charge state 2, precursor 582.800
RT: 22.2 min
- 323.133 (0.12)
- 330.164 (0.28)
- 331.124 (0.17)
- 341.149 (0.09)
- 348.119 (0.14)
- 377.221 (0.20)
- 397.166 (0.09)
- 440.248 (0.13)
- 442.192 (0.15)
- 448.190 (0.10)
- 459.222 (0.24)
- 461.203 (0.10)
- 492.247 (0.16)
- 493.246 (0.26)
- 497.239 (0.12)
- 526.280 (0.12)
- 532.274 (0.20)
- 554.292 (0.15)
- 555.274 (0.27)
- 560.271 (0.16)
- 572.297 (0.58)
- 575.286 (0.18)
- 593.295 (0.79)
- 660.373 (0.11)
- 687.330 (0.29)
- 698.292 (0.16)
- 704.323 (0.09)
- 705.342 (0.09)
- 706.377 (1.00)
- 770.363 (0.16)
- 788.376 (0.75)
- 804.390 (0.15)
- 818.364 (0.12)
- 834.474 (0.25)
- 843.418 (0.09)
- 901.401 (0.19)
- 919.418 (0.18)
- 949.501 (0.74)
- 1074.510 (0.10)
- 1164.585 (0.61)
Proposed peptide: TNDKITDMVK
Estimated probability: 99%
Next best: none in contention
PTMs: none
Calculated monoisotopic mass: 1163.5856 Da
Bond coverage: 8 of 9
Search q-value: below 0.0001
Precursor neutral mass: 1163.585 Da
Residues the ladder does not order: V9-K10
Interpreted peaks:
330.16 internal ITD
331.12 b3
348.12 internal TDM
377.22 y3
442.19 b4-NH3
459.22 b4
461.20 internal ITDM
492.25 y4
532.27 y9++
554.29 b5-H2O
555.27 b5-NH3
572.30 b5
575.29 y5-H2O
593.30 y5
706.38 y6
770.36 b7-H2O
788.38 b7
834.47 y7
901.40 b8-H2O
919.42 b8
949.50 y8
1164.59 parent

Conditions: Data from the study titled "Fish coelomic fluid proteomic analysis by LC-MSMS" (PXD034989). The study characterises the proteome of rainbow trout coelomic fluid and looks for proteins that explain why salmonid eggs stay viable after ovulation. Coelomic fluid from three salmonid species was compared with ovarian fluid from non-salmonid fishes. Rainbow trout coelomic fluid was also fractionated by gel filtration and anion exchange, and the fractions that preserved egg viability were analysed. Enzyme: trypsin. For these measurements the instrument was timsTOF Pro.